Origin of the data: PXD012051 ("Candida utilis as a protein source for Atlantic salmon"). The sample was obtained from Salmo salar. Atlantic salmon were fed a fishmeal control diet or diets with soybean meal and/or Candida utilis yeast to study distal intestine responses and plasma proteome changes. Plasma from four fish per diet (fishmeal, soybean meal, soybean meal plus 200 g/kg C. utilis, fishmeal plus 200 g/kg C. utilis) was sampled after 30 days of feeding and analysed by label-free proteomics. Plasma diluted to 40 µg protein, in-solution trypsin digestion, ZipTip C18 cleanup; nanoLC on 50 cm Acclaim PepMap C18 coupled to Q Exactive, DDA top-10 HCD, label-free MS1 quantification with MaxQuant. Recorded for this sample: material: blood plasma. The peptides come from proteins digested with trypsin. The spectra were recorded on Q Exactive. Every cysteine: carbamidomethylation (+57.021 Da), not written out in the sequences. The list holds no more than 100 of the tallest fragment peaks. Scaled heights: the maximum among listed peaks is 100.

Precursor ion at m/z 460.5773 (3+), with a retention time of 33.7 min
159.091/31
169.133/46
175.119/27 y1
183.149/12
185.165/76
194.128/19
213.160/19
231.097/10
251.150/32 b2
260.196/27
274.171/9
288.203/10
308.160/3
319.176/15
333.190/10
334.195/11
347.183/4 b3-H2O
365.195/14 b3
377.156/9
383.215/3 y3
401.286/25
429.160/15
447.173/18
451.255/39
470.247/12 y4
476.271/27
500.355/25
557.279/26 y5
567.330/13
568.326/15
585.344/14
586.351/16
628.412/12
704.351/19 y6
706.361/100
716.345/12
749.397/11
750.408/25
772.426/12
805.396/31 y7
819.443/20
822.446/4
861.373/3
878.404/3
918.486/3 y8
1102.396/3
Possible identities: {"LHNPITFSSHAR": "very strong"}
Mods: none | Precursor error: -0.4 ppm | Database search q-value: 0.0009 | Organism: Salmo salar | Stretches of unproven order: L1-H2, H10-A11